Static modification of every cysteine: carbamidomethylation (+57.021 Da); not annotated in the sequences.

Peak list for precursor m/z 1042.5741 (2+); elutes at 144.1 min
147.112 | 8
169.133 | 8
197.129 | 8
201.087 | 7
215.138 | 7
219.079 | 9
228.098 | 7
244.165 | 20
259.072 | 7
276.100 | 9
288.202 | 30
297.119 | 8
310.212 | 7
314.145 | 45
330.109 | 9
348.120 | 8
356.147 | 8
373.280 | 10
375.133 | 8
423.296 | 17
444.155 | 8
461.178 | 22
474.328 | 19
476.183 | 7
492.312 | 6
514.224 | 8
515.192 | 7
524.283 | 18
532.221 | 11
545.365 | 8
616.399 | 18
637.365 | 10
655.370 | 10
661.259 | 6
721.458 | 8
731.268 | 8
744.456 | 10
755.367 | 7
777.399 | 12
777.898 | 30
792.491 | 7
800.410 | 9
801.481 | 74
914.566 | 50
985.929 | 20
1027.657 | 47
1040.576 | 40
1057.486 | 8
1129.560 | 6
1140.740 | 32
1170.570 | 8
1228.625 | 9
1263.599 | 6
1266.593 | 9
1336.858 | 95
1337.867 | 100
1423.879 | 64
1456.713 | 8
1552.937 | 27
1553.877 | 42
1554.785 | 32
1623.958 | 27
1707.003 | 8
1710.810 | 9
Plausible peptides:
1) NAQM(ox)AESPVLLIGGAAATLLK (almost certain, 99%)
Mods: oxidation on M4
Elemental formula: C91H158N24O29S
Calculated mass: 2083.1347 Da
Intensity explained: 68%
Protein's organism: Mytilus edulis
Order taken from the database: N1-Q3, P8-V9, G14-A15
Fragment matches:
1337.867: y14 M+1
1336.858: y14
801.481: y9
1423.879: y15
914.566: y10
1027.657: y11
314.145: b3
1140.740: y12
1623.958: y17
1552.937: y16
461.178: b4
474.328: y4
616.399: y6
423.296: internal PVLL
532.221: b5
744.456: y8
373.280: y3
330.109: internal M(ox)AE-H2O
276.100: internal QM(ox)
219.079: internal M(ox)A
197.129: internal PV
147.112: y1
169.133: internal PV-CO
1170.570: b11
348.120: internal M(ox)AE
297.119: b3-NH3
731.268: b7-NH3
1707.003: y18-CH4SO
545.365: y5
444.155: b4-NH3
1057.486: b10
201.087: internal AE
215.138: internal TL
310.212: internal PVL
476.183: internal QM(ox)AE
515.192: b5-NH3
661.259: b6

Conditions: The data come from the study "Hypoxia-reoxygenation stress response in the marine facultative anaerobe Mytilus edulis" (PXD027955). Sample species: Mytilus edulis. Peptides were generated by digestion with trypsin. Instrument: Q Exactive.